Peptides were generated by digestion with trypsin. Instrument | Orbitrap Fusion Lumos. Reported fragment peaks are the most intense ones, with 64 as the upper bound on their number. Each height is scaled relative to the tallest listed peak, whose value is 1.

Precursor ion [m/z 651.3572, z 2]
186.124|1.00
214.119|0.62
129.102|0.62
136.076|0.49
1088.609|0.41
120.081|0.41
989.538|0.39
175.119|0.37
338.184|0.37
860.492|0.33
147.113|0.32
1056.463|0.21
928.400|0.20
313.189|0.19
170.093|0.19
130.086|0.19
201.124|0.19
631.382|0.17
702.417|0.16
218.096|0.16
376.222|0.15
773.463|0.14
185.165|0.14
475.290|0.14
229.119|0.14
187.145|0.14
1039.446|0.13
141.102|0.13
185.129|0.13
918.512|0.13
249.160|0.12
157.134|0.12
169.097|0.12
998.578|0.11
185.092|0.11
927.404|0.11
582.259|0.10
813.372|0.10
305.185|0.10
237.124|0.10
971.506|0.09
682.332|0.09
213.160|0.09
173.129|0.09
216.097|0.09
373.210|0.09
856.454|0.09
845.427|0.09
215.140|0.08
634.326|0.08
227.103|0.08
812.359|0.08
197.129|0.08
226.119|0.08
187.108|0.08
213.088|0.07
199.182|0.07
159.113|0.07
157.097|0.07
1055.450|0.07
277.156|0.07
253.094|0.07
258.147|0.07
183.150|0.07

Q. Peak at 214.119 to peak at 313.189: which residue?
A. The separation is 99.070, consistent with valine (V) at residue mass 99.068.

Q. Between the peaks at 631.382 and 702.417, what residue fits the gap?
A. Here the gap is 71.035, a match for alanine (A) with its residue mass of 71.037.

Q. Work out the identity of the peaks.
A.
y1-H2O 129.102
y1-NH3 130.086
y1 147.113
internal-GV 157.097
a2 186.124
y2-NH3 201.124
b2 214.119
internal-VE 229.119
internal-VAS 258.147
y3 305.185
b3 313.189
y4 376.222
y5 475.290
y7 631.382
y8 702.417
y9 773.463
y10 860.492
y11-H2O 971.506
y11 989.538
y12 1088.609

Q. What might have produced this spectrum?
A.
1) NVVESAAGVVASAK, 99%

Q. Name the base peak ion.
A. What appears at m/z 186.124 is a2, namely the first 2 residues (NV), charge 1+, minus CO.

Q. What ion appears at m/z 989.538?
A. The peak at m/z 989.538 belongs to y11, i.e. the last 11 residues (ESAAGVVASAK), charge 1+.